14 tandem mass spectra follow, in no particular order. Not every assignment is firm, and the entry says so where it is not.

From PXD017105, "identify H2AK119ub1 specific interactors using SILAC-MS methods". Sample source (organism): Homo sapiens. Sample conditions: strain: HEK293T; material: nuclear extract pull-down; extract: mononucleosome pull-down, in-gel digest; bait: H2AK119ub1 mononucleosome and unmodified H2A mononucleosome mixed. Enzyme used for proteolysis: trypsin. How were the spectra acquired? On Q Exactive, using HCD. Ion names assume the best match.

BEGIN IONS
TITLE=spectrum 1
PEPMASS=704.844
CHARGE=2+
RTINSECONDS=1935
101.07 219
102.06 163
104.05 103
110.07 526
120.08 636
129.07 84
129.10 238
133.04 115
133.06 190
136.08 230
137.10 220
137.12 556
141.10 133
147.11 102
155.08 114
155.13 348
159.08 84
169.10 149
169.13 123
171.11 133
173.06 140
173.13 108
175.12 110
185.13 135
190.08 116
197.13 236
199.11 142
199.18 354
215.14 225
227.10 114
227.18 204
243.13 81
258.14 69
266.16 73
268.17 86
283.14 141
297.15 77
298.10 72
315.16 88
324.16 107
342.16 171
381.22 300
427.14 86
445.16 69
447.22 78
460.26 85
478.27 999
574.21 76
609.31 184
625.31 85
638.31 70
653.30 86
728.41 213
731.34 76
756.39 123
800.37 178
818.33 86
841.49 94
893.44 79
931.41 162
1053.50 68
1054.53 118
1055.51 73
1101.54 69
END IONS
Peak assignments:
imm. E 102.06
imm. M 104.05
imm. H 110.07
imm. F 120.08
imm. C(cam) 133.04
y1-H2O 137.12
y1 155.13
int. PE-CO 199.11
a2 199.18
int. LE-CO 215.14
int. PE 227.10
b2 227.18
int. LE 243.13
y2-H2O 266.16
int. C[+57.0215]H 298.10
int. PPE 324.16
y3 381.22
int. EC[+57.0215]H 427.14
int. C[+57.0215]HF 445.16
y7 2+ 447.22
y4-H2O 460.26
y4 478.27
int. EC[+57.0215]HF 574.21
y5 609.31
a5 625.31
b5 653.30
y6 756.39
b6 800.37
y7 893.44
b7 931.41
Candidate sequences:
- LLEC[+57.0215]HFMPPEK[+8.0142] [99%]

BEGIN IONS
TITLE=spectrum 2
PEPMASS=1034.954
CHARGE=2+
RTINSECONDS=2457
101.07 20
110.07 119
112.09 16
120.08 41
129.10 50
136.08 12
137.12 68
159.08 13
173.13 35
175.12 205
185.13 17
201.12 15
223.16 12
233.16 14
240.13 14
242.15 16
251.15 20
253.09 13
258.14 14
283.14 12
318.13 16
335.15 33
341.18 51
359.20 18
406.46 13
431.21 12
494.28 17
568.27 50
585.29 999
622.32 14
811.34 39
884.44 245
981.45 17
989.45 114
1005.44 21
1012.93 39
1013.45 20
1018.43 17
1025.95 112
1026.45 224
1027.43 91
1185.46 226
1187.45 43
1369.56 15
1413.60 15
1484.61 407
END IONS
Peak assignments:
imm. Q 101.07
imm. H 110.07
imm. R-NH3 112.09
int. GT 159.08
a2 173.13
y1 175.12
int. AI 185.13
b2 201.12
int. HL-CO 223.16
b3-H2O 240.13
int. IQ 242.15
int. HL 251.15
int. DH 253.09
b3 258.14
y2-NH3 318.13
y2 335.15
b4-H2O 341.18
b4 359.20
y3-NH3 431.21
y4-NH3 568.27
y4 585.29
b14 2+ 811.34
y7 884.44
precursor-H2O 2+ 1025.95
precursor-NH3 2+ 1026.45
b10 1185.46
b13 1484.61
Candidate sequences:
- SLGTIQQC[+57.0215]C[+57.0215]DAIDHLC[+57.0215]R + a sodium ion in place of a proton (+21.982 Da) (site open) [90%]

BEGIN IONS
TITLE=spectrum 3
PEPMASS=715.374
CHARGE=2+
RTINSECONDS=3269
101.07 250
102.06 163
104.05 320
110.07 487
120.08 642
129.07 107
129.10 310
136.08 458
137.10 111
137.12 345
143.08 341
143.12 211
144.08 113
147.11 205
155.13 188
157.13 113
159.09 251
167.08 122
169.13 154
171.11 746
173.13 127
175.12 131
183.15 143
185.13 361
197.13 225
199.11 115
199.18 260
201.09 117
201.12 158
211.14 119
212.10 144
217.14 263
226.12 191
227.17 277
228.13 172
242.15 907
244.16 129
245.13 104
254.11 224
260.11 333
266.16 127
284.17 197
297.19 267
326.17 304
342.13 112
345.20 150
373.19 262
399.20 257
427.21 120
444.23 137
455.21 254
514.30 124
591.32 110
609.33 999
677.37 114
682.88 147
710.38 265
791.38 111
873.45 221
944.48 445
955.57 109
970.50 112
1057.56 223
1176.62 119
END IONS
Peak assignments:
imm. E 102.06
imm. M 104.05
imm. Y 136.08
y1-H2O 137.12
a2 143.12
y1 155.13
b2 171.11
b3 242.15
int. GAM 260.11
y2-H2O 266.16
y2 284.17
int. PLD 326.17
a4 345.20
b4 373.19
y3 399.20
int. PLDE 455.21
y5-H2O 591.32
y5 609.33
y6 710.38
y7 873.45
y8 944.48
y9 1057.56
Candidate sequences:
- IGAMLAYTPLDEK[+8.0142] [90%]

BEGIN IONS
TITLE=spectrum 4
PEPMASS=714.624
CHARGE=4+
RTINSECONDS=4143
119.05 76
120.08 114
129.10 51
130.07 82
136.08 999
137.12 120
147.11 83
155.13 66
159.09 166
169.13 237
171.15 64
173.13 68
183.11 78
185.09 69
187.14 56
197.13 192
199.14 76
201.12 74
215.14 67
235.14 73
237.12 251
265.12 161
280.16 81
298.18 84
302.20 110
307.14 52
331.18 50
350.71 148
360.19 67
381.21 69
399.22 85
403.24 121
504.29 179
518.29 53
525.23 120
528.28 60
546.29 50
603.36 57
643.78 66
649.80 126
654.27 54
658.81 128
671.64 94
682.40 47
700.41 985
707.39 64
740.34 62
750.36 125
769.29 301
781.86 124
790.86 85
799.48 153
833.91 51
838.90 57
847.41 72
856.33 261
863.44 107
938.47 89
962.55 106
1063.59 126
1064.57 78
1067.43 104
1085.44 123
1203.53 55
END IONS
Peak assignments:
imm. F 120.08
imm. Y 136.08
y1-H2O 137.12
y1 155.13
int. VP-CO 169.13
int. VT-CO 173.13
int. VT-H2O 183.11
int. SP 185.09
int. TL-CO 187.14
int. VP 197.13
int. VT 201.12
int. TL 215.14
int. YT-CO 237.12
int. YT 265.12
int. PVT-H2O 280.16
int. PVT 298.18
y2 302.20
y6 2+ 350.71
int. YVP 360.19
int. PVTT 399.22
y3 403.24
y4 504.29
b4 525.23
int. PVTTF 546.29
y5 603.36
b11-H2O 2+ 649.80
b5 654.27
b11 2+ 658.81
y6-H2O 682.40
y6 700.41
b12 2+ 740.34
b6 769.29
b13-H2O 2+ 781.86
b13 2+ 790.86
y7 799.48
b14-NH3 2+ 838.90
b14 2+ 847.41
b7 856.33
b16-H2O 2+ 938.47
y8 962.55
y9 1063.59
b9 1067.43
b10 1203.53
Candidate sequences:
- R[+10.0083]NEDEDSPNK[+8.0142]LYTLVTYVPVTTFK[+8.0142] [99%]

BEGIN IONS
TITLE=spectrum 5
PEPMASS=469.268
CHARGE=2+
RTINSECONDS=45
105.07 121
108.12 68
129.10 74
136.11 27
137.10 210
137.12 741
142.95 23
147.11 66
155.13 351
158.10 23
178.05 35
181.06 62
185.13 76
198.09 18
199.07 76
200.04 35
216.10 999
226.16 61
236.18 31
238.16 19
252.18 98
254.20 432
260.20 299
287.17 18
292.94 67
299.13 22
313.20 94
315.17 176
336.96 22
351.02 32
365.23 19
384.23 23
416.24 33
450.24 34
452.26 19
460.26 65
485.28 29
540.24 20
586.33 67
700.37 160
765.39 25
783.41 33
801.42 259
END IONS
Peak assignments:
y1-H2O 137.12
y1 155.13
y2 226.16
b2 238.16
y3 313.20
y4 384.23
precursor-H2O 2+ 460.26
y5 485.28
y6 586.33
y7 700.37
b8-H2O 765.39
b8 783.41
y8 801.42
Candidate sequences:
- K[+8.0142]TNTTASAK[+8.0142] [99%]

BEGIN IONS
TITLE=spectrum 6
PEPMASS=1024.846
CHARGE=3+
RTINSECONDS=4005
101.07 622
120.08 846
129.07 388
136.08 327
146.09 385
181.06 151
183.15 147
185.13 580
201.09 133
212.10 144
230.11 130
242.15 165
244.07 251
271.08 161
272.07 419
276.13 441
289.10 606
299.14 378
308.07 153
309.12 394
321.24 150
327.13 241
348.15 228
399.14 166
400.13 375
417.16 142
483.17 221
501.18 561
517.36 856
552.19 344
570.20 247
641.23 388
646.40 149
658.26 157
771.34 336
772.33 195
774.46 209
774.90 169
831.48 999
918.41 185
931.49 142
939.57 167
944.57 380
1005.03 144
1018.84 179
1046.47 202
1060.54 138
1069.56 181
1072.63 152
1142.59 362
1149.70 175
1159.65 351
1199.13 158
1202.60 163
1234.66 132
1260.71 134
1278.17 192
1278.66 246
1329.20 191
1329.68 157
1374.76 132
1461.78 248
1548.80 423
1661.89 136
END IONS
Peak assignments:
a1 101.07
imm. F 120.08
int. GA 129.07
y1 185.13
int. AE 201.09
int. QT-H2O 212.10
int. QT 230.11
int. QL 242.15
b2-H2O 271.08
b2-NH3 272.07
int. FQ 276.13
b2 289.10
y2 321.24
int. FAE 348.15
b3-H2O 399.14
b3-NH3 400.13
b3 417.16
b4-NH3 501.18
y4 517.36
y5 646.40
b6-H2O 658.26
b7-H2O 771.34
b7-NH3 772.33
y7 774.46
y15 2+ 774.90
y8 831.48
b8-H2O 918.41
y18 2+ 931.49
y9 944.57
y19 2+ 1005.03
precursor-H2O 3+ 1018.84
b9-H2O 1046.47
y20-NH3 2+ 1060.54
y10 1072.63
y21 2+ 1142.59
y11 1159.65
y22 2+ 1199.13
y23 2+ 1234.66
y12 1260.71
y24 2+ 1278.17
y13 1374.76
y14 1461.78
y15 1548.80
y16 1661.89
Candidate sequences:
- QC[+57.0215]QTSALFQFAEISSNTSQLGGAEPVK[+8.0142]R[+10.0083] [99%]

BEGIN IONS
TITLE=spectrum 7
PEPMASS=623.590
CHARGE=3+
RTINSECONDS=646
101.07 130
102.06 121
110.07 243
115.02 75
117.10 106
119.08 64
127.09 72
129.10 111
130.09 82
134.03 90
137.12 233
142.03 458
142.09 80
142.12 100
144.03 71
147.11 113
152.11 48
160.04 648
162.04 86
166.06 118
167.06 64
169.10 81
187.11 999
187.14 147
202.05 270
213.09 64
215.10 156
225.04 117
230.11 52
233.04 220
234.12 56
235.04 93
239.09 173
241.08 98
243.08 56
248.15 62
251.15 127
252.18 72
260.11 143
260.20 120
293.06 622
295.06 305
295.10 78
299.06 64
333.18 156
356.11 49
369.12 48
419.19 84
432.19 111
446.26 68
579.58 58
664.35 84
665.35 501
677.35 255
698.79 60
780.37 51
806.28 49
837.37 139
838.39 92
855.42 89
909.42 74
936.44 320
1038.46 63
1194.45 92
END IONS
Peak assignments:
imm. E 102.06
a2 187.11
b2 215.10
y5 2+ 333.18
y3 432.19
y5 665.35
y11 2+ 698.79
y6 780.37
y7 909.42
y8 1038.46
Candidate sequences:
- DVEEDNEEEDPK[+8.0142]C[+57.0215]SR[+10.0083] [99%]

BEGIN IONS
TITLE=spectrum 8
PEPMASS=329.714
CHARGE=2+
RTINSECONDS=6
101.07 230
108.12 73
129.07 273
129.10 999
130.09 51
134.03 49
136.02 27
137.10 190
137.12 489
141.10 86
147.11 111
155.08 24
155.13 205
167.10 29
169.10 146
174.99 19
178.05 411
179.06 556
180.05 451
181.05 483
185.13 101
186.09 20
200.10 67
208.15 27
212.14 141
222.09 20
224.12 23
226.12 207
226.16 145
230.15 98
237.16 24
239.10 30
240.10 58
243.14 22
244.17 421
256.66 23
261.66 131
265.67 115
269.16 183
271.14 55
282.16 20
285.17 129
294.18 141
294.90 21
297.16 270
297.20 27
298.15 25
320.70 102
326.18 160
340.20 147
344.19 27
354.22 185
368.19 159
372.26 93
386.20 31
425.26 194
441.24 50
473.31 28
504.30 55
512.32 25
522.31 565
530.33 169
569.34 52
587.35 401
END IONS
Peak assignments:
y1-H2O 137.12
y1 155.13
y2-H2O 208.15
y6 2+ 261.66
y3 297.20
precursor-H2O 2+ 320.70
y4 354.22
y5 425.26
b6 504.30
y6 522.31
Candidate sequences:
- K[+8.0142]PAGAAK[+8.0142] [80%]
- something else [20%]

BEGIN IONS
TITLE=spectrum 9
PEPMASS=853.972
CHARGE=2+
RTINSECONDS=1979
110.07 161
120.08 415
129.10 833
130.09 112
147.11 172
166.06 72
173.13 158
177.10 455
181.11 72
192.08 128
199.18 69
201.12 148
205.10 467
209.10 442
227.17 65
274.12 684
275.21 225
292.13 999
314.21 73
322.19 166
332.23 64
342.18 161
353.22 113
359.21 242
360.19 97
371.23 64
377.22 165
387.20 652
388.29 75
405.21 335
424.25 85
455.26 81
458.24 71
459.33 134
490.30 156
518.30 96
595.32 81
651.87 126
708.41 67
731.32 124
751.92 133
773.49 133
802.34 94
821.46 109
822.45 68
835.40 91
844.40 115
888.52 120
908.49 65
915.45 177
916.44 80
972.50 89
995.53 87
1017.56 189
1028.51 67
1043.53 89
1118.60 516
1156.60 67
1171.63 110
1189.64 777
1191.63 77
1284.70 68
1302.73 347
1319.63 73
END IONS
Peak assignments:
imm. F 120.08
y1-H2O 129.10
y1-NH3 130.09
y1 147.11
int. SL-CO 173.13
a2 177.10
int. LL-CO 199.18
int. SL 201.12
b2 205.10
int. LL 227.17
b3-H2O 274.12
y2 275.21
b3 292.13
int. SLL 314.21
a4 377.22
b4-H2O 387.20
y3 388.29
b4 405.21
y4 459.33
a5 490.30
b5 518.30
y10 2+ 595.32
y11 2+ 651.87
y12 2+ 708.41
y13 2+ 751.92
y6 773.49
y7 888.52
b9-H2O 916.44
y8 1017.56
y9 1118.60
y10-H2O 1171.63
y10 1189.64
y11 1302.73
Candidate sequences:
- GFSLLATEDKE[+57.0215]ALKK [45%]
- GFSLLATEDK[+57.0215]EALKK [30%]
- something else [25%]
The peaks do not settle the modification site.

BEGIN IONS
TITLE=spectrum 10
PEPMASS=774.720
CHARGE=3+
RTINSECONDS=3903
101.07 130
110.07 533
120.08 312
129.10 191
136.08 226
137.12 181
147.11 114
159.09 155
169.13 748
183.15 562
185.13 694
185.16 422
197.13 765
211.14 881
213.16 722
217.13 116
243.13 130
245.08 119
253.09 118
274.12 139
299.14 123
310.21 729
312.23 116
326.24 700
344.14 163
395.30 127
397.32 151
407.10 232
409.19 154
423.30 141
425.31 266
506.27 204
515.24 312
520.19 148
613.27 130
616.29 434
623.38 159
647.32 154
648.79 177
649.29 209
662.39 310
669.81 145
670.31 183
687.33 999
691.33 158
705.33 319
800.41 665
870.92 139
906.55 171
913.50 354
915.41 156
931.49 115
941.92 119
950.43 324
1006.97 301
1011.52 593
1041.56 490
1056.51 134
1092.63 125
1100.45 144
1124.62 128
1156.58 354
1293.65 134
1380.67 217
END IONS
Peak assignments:
imm. H 110.07
int. PV-CO 169.13
a2 183.15
y1 185.13
int. VI-CO 185.16
int. PV 197.13
b2 211.14
int. VI 213.16
int. HD 253.09
int. IC[+57.0215] 274.12
b3 310.21
a4 395.30
int. C[+57.0215]MD 407.10
b4 423.30
y5 515.24
int. IC[+57.0215]MD 520.19
y6 616.29
y13 2+ 647.32
b12 2+ 669.81
b12 2+ isotope 670.31
y7 687.33
b13 2+ 705.33
y8 800.41
y9 913.50
y18-NH3 2+ 941.92
y18 2+ 950.43
y19 2+ 1006.97
y11 1041.56
y20 2+ 1056.51
y12 1156.58
y13 1293.65
y14 1380.67
Candidate sequences:
- LPVIC[+57.0215]MDISHDGALIATGSADR[+10.0083] [99%]

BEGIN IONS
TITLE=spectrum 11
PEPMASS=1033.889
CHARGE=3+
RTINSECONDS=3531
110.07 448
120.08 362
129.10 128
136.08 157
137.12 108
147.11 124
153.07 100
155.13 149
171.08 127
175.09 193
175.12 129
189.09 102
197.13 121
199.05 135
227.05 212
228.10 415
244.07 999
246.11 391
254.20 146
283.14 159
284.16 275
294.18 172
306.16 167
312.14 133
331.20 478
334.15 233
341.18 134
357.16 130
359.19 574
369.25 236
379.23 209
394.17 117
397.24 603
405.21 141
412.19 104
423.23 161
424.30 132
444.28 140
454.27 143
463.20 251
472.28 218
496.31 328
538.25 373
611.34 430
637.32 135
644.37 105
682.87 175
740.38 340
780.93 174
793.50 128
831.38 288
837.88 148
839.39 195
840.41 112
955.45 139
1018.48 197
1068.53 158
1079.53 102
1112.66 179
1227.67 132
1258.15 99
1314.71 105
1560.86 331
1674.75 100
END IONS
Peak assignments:
imm. H 110.07
imm. Y 136.08
y1-H2O 137.12
y1 155.13
b2-H2O 171.08
b2 189.09
b3-H2O 228.10
b3 246.11
y2 254.20
a4 331.20
b4-H2O 341.18
b4 359.19
y4 424.30
a5 444.28
b5-H2O 454.27
b5 472.28
y12 2+ 682.87
y14 2+ 780.93
y7 793.50
y10 1112.66
y11 1227.67
y24 2+ 1258.15
y14 1560.86
Candidate sequences:
- STGLILDSGATHTTAIPVHDGYVLQQGIVK[+8.0142] [90%]

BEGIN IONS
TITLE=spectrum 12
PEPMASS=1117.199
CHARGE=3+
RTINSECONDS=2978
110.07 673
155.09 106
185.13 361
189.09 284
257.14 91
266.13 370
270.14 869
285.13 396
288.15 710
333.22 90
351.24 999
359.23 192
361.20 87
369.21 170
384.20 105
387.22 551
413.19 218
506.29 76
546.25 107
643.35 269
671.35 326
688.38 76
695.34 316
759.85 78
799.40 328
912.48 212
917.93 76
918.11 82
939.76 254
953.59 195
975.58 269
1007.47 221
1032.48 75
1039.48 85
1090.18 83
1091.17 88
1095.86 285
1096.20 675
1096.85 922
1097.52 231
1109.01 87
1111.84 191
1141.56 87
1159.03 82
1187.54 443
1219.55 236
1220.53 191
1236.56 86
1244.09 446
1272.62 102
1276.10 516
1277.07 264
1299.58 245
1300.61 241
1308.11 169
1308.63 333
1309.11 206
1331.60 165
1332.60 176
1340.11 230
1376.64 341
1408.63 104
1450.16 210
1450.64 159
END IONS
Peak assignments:
imm. H 110.07
y1 185.13
b2 189.09
int. FH-CO 257.14
int. HQ 266.13
b3-H2O 270.14
int. FH 285.13
b3 288.15
y2-H2O 333.22
y2 351.24
a4 359.23
b4-H2O 369.21
int. VFH 384.20
b4 387.22
int. FHQ 413.19
a6 643.35
b6 671.35
y12 2+ 695.34
y13 2+ 759.85
b7 799.40
b8 912.48
y18-CH4SO 2+ 1007.47
y18 2+ 1039.48
precursor-CH4SO 3+ 1095.86
precursor-CH4SO 3+ isotope 1096.20
y22-CH4SO 2+ 1187.54
y22 2+ 1219.55
y23-CH4SO 2+ 1244.09
b12 1272.62
y23 2+ 1276.10
y24-CH4SO 2+ 1308.11
y24-NH3 2+ 1331.60
y24 2+ 1340.11
y25 2+ 1408.63
Candidate sequences:
- TSVVFHQLGTAMPM[+15.9949]SVEEGPEC[+57.0215]QGPVVDR[+10.0083]R[+10.0083] [85%]
- something else [15%]

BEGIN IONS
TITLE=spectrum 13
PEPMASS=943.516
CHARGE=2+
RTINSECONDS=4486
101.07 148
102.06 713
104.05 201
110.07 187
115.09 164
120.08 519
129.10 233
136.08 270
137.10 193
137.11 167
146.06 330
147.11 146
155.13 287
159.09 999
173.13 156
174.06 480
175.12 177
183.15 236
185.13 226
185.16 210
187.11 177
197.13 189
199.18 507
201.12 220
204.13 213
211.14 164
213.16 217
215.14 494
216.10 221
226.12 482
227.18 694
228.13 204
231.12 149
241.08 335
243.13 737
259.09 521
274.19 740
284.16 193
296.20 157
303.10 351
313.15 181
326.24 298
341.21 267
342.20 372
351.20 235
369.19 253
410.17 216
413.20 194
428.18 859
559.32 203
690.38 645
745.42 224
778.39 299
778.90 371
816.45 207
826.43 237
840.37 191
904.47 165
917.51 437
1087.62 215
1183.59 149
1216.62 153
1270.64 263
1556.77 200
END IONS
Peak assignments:
a1 102.06
imm. F 120.08
y1-NH3 187.11
y1 204.13
a2 215.14
b2 243.13
int. LVL 326.24
b3 342.20
y2 351.20
y5 690.38
y7 917.51
y9 1087.62
Candidate sequences:
- ELVLNTEGINLPELFK[+57.0215] [25%]
- ELVLNTEGINLPE[+57.0215]LFK [10%]
- something else [65%]
The peaks do not settle the modification site.

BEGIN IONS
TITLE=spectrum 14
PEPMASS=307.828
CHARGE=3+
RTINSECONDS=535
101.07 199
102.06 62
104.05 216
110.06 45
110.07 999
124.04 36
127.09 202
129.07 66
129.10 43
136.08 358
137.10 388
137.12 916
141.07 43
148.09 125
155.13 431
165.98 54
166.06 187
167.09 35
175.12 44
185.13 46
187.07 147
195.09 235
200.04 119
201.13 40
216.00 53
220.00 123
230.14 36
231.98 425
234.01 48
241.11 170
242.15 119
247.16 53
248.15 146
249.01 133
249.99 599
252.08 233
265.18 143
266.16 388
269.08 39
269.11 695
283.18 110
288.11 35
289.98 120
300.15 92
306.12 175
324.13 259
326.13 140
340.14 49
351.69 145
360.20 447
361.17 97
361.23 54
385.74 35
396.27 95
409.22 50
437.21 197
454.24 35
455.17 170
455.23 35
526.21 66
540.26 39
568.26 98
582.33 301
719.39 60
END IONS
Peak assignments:
imm. Q 101.07
imm. E 102.06
imm. M 104.05
imm. H 110.07
y1-H2O 137.12
y1 155.13
y2-H2O 265.18
y2-NH3 266.16
y2 283.18
int. GEL 300.15
int. HGE-H2O 306.12
int. HGE 324.13
int. MHG 326.13
b3 340.14
y6-NH3 2+ 351.69
y6 2+ 360.20
y3 396.27
int. HGEL 437.21
int. MHGE 455.17
b5 526.21
y5 582.33
y6 719.39
Candidate sequences:
- AMHGELQK[+8.0142] [99%]